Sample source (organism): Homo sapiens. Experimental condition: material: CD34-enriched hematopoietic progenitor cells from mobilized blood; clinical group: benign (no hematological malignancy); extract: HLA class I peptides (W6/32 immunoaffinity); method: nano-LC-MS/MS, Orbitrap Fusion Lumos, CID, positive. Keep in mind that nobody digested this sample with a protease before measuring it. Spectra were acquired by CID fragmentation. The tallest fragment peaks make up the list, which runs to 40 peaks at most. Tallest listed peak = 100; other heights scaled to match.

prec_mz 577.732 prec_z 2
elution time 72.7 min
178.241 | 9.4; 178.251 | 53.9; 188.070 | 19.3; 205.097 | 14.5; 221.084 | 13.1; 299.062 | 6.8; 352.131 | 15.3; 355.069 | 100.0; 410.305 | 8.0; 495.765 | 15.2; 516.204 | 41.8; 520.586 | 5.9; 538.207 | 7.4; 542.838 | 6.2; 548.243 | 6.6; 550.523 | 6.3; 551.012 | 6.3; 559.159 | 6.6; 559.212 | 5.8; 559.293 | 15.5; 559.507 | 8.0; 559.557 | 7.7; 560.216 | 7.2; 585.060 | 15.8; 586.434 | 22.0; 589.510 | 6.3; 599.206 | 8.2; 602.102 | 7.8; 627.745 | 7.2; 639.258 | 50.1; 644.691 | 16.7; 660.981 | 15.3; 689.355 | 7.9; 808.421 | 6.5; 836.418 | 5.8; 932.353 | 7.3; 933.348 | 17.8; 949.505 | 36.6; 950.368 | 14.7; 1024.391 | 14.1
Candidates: {"GTADGNTWM(ox)W": "very likely"}
Bond coverage: 4 of 9 | Protein: Angio-associated migratory cell protein (AAMP, Q13685) | Residues: 192-201 | Organism: Homo sapiens | Observed mass: 1153.449 Da | Order taken from the database: G1-N6
Interpreted peaks:
178.241 | 9.4 unknown; 178.251 | 53.9 unknown; 188.070 | 19.3 unknown; 205.097 | 14.5 y(1); 221.084 | 13.1 unknown; 299.062 | 6.8 unknown; 352.131 | 15.3 y(2); 355.069 | 100.0 unknown; 410.305 | 8.0 unknown; 495.765 | 15.2 unknown; 516.204 | 41.8 b(6); 520.586 | 5.9 unknown; 538.207 | 7.4 y(3); 542.838 | 6.2 unknown; 548.243 | 6.6 unknown; 550.523 | 6.3 unknown; 551.012 | 6.3 unknown; 559.159 | 6.6 unknown; 559.212 | 5.8 unknown; 559.293 | 15.5 unknown; 559.507 | 8.0 unknown; 559.557 | 7.7 unknown; 560.216 | 7.2 unknown; 585.060 | 15.8 unknown; 586.434 | 22.0 unknown; 589.510 | 6.3 unknown; 599.206 | 8.2 unknown; 602.102 | 7.8 unknown; 627.745 | 7.2 unknown; 639.258 | 50.1 y(4); 644.691 | 16.7 unknown; 660.981 | 15.3 unknown; 689.355 | 7.9 unknown; 808.421 | 6.5 unknown; 836.418 | 5.8 unknown; 932.353 | 7.3 b(9)-H2O; 933.348 | 17.8 unknown; 949.505 | 36.6 unknown; 950.368 | 14.7 b(9); 1024.391 | 14.1 unknown